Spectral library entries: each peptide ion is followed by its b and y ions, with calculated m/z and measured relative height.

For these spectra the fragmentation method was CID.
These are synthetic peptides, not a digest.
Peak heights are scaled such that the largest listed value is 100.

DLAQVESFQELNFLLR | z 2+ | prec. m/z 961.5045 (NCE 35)
662.398;100 y5
904.525;88 y7
1266.684;82 y10
1395.727;81 y11
548.355;74 y4
1032.584;73 y8
775.482;66 y6
1260.611;63 b11
1634.806;59 b14
656.325;44 b6
1374.654;43 b12
890.425;39 b8
847.449;38 y14^2
401.287;38 y3
1179.652;37 y9
743.357;35 b7
1147.527;35 b10
1521.722;34 b13
1018.484;32 b9
811.930;29 y13^2
527.282;26 b5
1494.795;21 y12
1747.890;15 b15
288.203;12 y2
428.214;8 b4
747.901;8 y12^2
1693.891;4 y14

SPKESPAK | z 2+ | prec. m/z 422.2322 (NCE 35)
330.190;100 y6^2
378.716;84 y7^2
531.277;49 y5
697.352;45 b7
402.235;40 y4
659.372;38 y6
315.203;21 y3
147.113;20 y1
442.230;18 b4
529.262;15 b5
185.092;14 b2
313.187;12 b3
626.314;4 b6
218.150;4 y2
756.425;3 y7
349.179;3 b7^2
266.142;2 y5^2
265.134;1 b5^2
221.618;1 b4^2

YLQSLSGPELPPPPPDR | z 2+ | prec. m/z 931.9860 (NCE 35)
775.410;100 y7
1088.562;36 b10
1258.643;24 y12
1171.611;20 y11
1114.589;16 y10
678.357;11 y6
1379.721;7 b13
1282.668;7 b12
1185.615;6 b11
581.304;6 y5
888.494;6 y8
1458.759;5 y14
605.329;4 b5
749.383;3 b7
484.251;3 y4
846.436;2 b8
387.199;2 y3
975.478;2 b9
1371.727;2 y13
1688.853;2 b16
405.213;2 b3
586.309;1 y11^2
492.245;1 b4
692.361;1 b6
1017.536;1 y9
509.272;1 y9^2
1699.901;1 y16

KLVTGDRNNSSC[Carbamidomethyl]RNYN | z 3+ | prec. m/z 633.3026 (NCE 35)
828.861;100 y14^2
885.403;87 y15^2
779.327;45 y13^2
728.803;8 y12^2
642.779;8 y10^2
614.351;3 b6
883.424;3 b15^2
813.331;2 y6
242.186;2 b2
700.292;2 y11^2
341.255;2 b3
543.289;2 b10^2
499.324;1 b5
499.773;1 b9^2
442.302;1 b4
586.805;1 b11^2
884.495;1 b8
726.299;1 y5
566.268;1 y4
900.363;1 y7
744.870;1 b13^2
801.892;1 b14^2
407.169;1 y6^2
1128.449;1 y9
666.820;1 b12^2
296.124;1 y2
385.730;1 b7^2
1014.406;1 y8
410.167;1 y3
250.166;1 b5^2
564.728;1 y9^2
998.538;1 b9
1172.602;1 b11

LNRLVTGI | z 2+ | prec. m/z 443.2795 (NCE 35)
596.388;100 b5
290.171;63 y3
697.436;49 b6
754.457;34 b7
377.732;30 b7^2
189.123;28 y2
658.425;12 y6
497.319;11 b4
384.235;9 b3
132.102;8 y1
386.737;8 y7^2
772.468;8 y7
389.239;7 y4
502.324;6 y5
228.134;4 b2
349.221;1 b6^2
249.163;1 b4^2

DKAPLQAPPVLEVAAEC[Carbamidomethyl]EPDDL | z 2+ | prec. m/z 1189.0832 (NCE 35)
1653.768;100 y15
724.399;75 b7
459.209;47 y4
1918.958;36 b18
1429.805;34 b14
1500.842;33 b15
1358.768;33 b13
1123.536;32 b21^2
1130.657;30 b11
1017.573;28 b10
1019.399;27 y9
1629.885;27 b16
1131.570;25 y21^2
1360.594;24 y12
748.282;19 y6
948.362;17 y8
1259.699;16 b12
1724.805;15 y16
1118.467;14 y10
653.362;13 b6
1247.510;13 y11
877.324;12 y7
1066.022;10 b20^2
1789.915;10 b17
959.983;6 b18^2
1556.715;5 y14
588.251;5 y5
821.452;5 b8
1852.863;4 y17
525.303;3 b5
895.461;3 b17^2
815.446;2 b16^2
1008.509;2 b19^2
918.504;1 b9
412.219;1 b4
1459.662;1 y13
715.406;1 b14^2
630.353;1 b12^2
362.156;1 y3
1965.947;1 y18

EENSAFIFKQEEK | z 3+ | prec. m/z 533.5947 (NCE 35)
570.308;100 y9^2
670.846;81 y11^2
613.824;36 y10^2
662.314;17 b11^2
404.714;17 y6^2
405.198;17 y3
461.256;16 y7^2
808.420;7 y6
661.352;6 y5
276.155;6 y2
331.179;5 y5^2
259.092;2 b2
938.425;1 b8
921.504;1 y7
460.167;1 b4
726.836;1 b12^2
791.357;1 b7
678.273;1 b6
597.793;1 b10^2
373.135;1 b3
1194.579;1 b10
1068.572;1 y8
203.103;1 y3^2
1066.520;1 b9
533.257;1 y4
267.132;1 y4^2